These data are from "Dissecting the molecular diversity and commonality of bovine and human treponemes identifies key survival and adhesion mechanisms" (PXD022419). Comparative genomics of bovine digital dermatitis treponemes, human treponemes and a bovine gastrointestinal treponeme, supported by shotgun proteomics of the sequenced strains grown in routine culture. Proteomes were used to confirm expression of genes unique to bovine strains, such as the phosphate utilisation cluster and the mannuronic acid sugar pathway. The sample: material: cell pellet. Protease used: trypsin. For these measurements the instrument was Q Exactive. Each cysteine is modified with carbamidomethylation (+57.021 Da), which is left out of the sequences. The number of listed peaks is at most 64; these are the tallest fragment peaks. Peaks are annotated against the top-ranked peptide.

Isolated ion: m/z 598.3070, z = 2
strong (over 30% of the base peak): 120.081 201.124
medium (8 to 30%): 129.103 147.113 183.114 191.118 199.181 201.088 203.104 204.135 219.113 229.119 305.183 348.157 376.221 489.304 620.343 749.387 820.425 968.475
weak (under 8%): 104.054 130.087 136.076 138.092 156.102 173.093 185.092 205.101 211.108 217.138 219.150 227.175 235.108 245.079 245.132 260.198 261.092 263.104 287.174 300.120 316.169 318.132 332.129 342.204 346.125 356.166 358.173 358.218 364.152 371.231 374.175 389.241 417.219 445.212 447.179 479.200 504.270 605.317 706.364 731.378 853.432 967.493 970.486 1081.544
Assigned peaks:
147.11  y1+
204.14  y2+
305.18  y3+
376.22  y4+
489.30  y5+
620.34  y6+
749.39  y7+
820.43  y8+
967.49  y9+
229.12  b2+
129.10  y1-H2O+
130.09  y1-NH3+
287.17  y3-H2O+
731.38  y7-H2O+
211.11  b2-H2O+
358.17  b3-H2O+
201.12  a2+
173.09  AT internal
191.12  FA-CO internal
201.09  AE internal
217.14  ML-CO internal
219.11  FA internal
245.13  ML internal
261.09  EM internal
316.17  MLA internal
332.13  AEM internal
348.16  FAE internal
356.17  EML-H2O internal
374.18  EML internal
417.22  MLAT internal
445.21  AEML internal
479.20  FAEM internal
104.05  immonium M
120.08  immonium F
Possible peptides:
1. EVFAEMLATGK - near certain
Mods: none | Chemical formula: C53H86N12O17S | Theoretical neutral mass: 1194.5955 Da | Matched intensity: 74% | Observed mass: 1194.599 Da
Looks chimeric with: LLDFTTDEIK, 2+, precursor 597.82. Ions: b2+ 227.18, y2+ 260.20, b3+ 342.20, y3+ 389.24, y4+ 504.27, y5+ 605.32, y6+ 706.36, y7+ 853.43, y9+ 1081.54